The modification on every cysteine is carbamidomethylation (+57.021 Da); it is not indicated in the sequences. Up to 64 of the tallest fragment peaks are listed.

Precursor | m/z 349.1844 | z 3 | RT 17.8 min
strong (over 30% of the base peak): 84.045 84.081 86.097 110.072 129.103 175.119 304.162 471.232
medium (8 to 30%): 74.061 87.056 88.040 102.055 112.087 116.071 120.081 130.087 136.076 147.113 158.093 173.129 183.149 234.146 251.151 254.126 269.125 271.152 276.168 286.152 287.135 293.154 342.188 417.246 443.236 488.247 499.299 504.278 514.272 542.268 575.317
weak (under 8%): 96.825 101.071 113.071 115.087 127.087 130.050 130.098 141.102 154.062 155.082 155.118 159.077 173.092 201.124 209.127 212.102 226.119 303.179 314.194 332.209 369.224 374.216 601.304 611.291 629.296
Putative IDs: {"NRAEASLER": 0.99}
Modified residues: none; Monoisotopic mass: 1044.5312 Da; Share of listed intensity explained: 55%; Bonds covered: 7 of 8; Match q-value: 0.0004; Protein: SUMO-activating enzyme subunit 1 (SAE1, Q9UBE0); Position in protein: 90-98; Taxon: Homo sapiens
Assignments: 84.05 = imm. E-18; 86.10 = imm. L/I; 87.06 = a1; 102.06 = imm. E; 112.09 = imm. R-17; 158.09 = y1-17; 159.08 = internal AS; 173.13 = internal SL-28; 175.12 = y1; 201.12 = internal SL; 209.13 = y3^2; 254.13 = b2-17; 271.15 = b2; 286.15 = y2-18; 287.14 = y2-17; 304.16 = y2; 314.19 = a3; 342.19 = b3; 417.25 = y3; 443.24 = a4; 471.23 = b4; 504.28 = y4; 514.27 = a5; 542.27 = b5; 575.32 = y5; 601.30 = a6; 611.29 = b6-18; 629.30 = b6

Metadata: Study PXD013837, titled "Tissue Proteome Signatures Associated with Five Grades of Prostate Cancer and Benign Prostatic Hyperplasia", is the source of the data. In terms of species, the sample is from Homo sapiens. Radical prostatectomy tissue in RNAlater, lysed in 6 M urea/DTT, reduced, alkylated, trypsin digested, HLB SPE desalted; nanoLC C18 reversed phase, Orbitrap positive-mode data-dependent HCD, label-free. Digestion: trypsin. Instrument = Q Exactive; fragmentation = HCD.